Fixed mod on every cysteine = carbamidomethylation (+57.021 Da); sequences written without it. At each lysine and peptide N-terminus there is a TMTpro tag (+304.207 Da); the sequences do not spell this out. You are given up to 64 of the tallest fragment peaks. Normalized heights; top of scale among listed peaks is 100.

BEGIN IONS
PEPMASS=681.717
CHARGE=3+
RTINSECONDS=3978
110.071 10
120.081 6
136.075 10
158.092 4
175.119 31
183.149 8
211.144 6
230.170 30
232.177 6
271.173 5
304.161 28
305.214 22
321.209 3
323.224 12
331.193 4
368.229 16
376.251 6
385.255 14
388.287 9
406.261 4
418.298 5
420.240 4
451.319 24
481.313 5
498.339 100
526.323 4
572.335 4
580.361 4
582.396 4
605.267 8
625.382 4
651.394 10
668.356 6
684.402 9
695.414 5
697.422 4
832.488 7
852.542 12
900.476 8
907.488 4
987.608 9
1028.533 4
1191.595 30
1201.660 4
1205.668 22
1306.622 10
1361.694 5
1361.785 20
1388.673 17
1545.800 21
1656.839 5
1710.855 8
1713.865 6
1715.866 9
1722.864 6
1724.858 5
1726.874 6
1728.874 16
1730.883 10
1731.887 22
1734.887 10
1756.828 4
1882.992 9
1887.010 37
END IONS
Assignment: KDYQSEADLPIR (99%)
Modified residues: only the fixed ones
Order not shown by the fragments: S5-E6, A7-D8, P10-I11
What each peak is:
immonium Y 136.075
y1-NH3 158.092
y1 175.119
y2-NH3 271.173
tag ion 305.214
y3-NH3 368.229
y3 385.255
y4-NH3 481.313
y4 498.339
b4²⁺ 572.335
y6 684.402
b2 852.542
y8 900.476
a3 987.608
y9 1028.533
y10 1191.595
y11 1306.622
b8 1545.800

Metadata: The material is from Mus musculus. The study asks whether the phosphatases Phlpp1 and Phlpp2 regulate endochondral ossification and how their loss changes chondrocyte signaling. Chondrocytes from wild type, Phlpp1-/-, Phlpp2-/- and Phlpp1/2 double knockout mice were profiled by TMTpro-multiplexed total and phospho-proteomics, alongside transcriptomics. Recorded for this sample: material: chondrocytes; extract: total protein (unenriched); fraction: 02. Enzyme used for proteolysis: trypsin. Acquisition was done on Orbitrap Fusion Lumos.